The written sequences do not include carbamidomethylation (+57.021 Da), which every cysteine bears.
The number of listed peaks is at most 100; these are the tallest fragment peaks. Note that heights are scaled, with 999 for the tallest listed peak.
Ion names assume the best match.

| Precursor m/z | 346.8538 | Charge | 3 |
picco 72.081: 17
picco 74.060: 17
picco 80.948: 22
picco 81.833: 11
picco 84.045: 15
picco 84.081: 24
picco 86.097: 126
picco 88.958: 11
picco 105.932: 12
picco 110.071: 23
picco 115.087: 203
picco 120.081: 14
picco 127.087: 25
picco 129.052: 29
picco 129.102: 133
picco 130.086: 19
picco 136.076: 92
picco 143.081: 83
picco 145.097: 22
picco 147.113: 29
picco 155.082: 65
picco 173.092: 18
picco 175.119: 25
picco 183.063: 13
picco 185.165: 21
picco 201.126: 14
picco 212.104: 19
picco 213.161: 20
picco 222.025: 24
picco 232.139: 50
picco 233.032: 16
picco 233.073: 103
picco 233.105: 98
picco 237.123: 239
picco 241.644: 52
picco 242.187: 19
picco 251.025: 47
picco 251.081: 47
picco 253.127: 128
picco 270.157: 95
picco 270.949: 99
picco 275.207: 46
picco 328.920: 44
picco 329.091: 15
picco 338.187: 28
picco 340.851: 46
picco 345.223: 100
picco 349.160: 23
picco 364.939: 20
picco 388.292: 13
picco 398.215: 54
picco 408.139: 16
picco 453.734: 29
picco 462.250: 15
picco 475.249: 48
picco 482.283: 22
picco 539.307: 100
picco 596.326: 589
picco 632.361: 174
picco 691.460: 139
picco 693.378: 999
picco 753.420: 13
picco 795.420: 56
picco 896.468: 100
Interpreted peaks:
115.087 → a(2)+
632.361 → y(5)+
129.102 → y(1)-H2O+
86.097 → Imm-L/I
896.468 → y(7)+
136.076 → Imm-Y
143.081 → b(2)+
795.420 → y(6)+
398.215 → y(6)++
475.249 → y(8)-H2O++
275.207 → y(2)+
340.851 → precursor-H2O+++
147.113 → y(1)+
84.081 → Imm-K-NH3
130.086 → y(1)-NH3+
74.060 → y(1)++
408.139 → int YDE
84.045 → Imm-E-H2O
388.292 → y(3)+
Top hit: AATYDEIKK, probability 99%
Modifications: none
Theoretical neutral mass: 1037.5393 Da
Precursor mass error: +0.2 ppm
Matched intensity: 27%
Bonds covered: 6 of 8

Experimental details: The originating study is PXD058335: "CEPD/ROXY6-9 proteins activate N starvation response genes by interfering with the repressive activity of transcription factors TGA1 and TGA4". The sample was obtained from Arabidopsis thaliana. Roots labeled with 150 µM biotin for 1 h; streptavidin bead enrichment of biotinylated proteins, SDS-PAGE in-gel trypsin digest, C18 StageTip cleanup; nanoLC-MS/MS on Q Exactive HF, DDA top10 HCD. Experimental condition: strain: Col-0; material: root; treatment: biotin 150 µM, 1 h; extract: streptavidin pull-down of biotinylated proteins. The protein sample was treated with trypsin for digestion. For these measurements the instrument was Q Exactive HF. The software merged each recognised isotope cluster into one peak at charge 1.